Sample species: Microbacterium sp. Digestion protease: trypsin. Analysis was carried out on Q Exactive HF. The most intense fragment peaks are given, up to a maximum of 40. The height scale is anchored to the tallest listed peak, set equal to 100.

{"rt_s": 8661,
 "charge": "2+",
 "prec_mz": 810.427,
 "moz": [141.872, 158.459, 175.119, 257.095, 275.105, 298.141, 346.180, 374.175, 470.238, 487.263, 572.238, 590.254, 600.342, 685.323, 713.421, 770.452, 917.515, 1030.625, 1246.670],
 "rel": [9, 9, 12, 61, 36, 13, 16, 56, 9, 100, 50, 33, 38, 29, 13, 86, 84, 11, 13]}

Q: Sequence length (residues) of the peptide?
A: 15 residues in total.

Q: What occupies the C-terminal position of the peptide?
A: Arginine (R)

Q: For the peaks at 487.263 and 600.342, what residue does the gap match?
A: The match is leucine or isoleucine (L/I): gap 113.079, residue mass 113.084.

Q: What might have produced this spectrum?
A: [Acetyl]-TMVDTLFGLIPAGSR
Probability: 0.99

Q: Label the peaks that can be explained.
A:
175.119	y1
257.095	b2-H2O
275.105	b2
346.180	a3
374.175	b3
470.238	y5-NH3
487.263	y5
572.238	b5-H2O
590.254	b5
600.342	y6
685.323	b6-H2O
713.421	y7
770.452	y8
917.515	y9
1030.625	y10
1246.670	y12

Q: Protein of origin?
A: AAA family ATPase (NMQ05_09970, A0ACD4B231, Microbacterium maritypicum), residues 2 to 16 (not unique: other genes encoding it, 2).

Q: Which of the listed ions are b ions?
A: b2, b3 and b5.

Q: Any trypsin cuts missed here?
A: The peptide contains none.

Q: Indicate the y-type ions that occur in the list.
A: y1, y5, y6, y7, y8, y9, y10 and y12.